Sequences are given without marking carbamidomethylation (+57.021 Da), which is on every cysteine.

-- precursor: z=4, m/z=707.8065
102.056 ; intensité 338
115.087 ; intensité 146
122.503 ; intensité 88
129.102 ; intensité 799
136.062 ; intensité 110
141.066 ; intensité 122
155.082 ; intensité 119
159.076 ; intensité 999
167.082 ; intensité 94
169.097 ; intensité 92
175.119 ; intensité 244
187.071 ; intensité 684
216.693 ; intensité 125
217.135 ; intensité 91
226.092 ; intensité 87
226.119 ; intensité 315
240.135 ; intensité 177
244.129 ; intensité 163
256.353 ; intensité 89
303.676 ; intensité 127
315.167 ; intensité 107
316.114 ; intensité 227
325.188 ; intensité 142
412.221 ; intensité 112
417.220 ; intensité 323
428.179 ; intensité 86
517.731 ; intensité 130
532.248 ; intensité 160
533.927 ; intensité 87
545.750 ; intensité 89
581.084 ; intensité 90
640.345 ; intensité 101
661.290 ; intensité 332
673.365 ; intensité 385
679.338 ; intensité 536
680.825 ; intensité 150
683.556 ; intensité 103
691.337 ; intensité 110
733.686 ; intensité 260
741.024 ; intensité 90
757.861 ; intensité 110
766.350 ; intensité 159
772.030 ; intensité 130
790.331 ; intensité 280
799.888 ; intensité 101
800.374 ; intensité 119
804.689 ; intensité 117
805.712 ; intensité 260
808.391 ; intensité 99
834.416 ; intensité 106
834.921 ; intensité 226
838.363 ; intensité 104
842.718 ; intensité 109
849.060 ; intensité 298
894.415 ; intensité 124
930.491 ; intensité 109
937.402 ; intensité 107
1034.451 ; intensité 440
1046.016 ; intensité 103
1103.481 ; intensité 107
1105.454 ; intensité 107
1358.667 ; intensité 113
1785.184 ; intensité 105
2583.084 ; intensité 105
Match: DAETDGPEKGDQKGKAS(ph)PFEEDQNR
Estimated confidence: 99%
Theoretical neutral mass: 2827.1934 Da
Explained intensity: 40%
Bonds covered: 9 of 24
Protein: Pumilio homolog 2 (PUM2, Q8TB72)
Organism: Homo sapiens
Peak annotations:
| m/z | ion |
|---|---|
| 175.119 | y1 |
| 417.220 | y3 |
| 532.248 | y4 |
| 661.290 | y5 |
| 790.331 | y6 |
| 937.402 | y7 |
| 1034.451 | y8 |
| 517.731 | y8^2 |
| 838.363 | y22^3 |
| 187.071 | b2 |
| 316.114 | b3 |
| 1103.481 | y9-98 |
| 808.391 | y14-98^2 |
| 894.415 | y16-98^2 |
| 159.076 | a2 |
| 315.167 | int EKG |
| 412.221 | int GPEK |
| 102.056 | immonium E |

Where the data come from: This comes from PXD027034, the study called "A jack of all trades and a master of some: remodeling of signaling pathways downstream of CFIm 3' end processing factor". Sample: Homo sapiens. Sample details: material: cultured cells (cell line). Note that the instrument was Q Exactive HF.